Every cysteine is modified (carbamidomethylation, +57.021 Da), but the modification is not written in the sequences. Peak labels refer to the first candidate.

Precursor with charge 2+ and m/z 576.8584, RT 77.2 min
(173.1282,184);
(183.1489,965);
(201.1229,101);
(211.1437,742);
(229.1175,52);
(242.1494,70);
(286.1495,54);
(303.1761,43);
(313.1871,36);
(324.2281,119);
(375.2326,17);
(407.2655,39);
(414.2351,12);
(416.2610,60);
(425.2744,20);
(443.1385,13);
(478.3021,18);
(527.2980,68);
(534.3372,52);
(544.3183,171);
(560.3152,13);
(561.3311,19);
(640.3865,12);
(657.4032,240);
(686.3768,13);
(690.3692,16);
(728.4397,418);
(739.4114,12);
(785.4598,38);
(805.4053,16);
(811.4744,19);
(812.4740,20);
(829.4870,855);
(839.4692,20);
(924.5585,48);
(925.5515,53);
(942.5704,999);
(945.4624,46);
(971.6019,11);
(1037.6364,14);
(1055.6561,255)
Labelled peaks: 829.4870 [y7]; 942.5704 [y8 +L]; 1055.6561 [y9 +I]; 211.1437 [b2 +PI]; 324.2281 [b3 +L]; 811.4744 [y7-H2O]; 924.5585 [y8-H2O]; 925.5515 [y8-NH3]; 1037.6364 [y9-H2O]; 183.1489 [a2]; 201.1229 [int(LD-CO)]; 229.1175 [int(LD)]; 812.4740 [y7-H2O+i]
Rank 1: PILDKILANR
Assignment confidence: weak, 45%
Other contenders: something unlisted (weak, 55%)
Measured neutral mass: 1151.702 Da

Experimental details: Derived from Salmo salar. Plasma diluted to 40 µg protein, in-solution trypsin digestion, ZipTip C18 cleanup; nanoLC on 50 cm Acclaim PepMap C18 coupled to Q Exactive, DDA top-10 HCD, label-free MS1 quantification with MaxQuant. Recorded for this sample: material: blood plasma. The protein sample was treated with trypsin for digestion. Spectra were acquired on Q Exactive.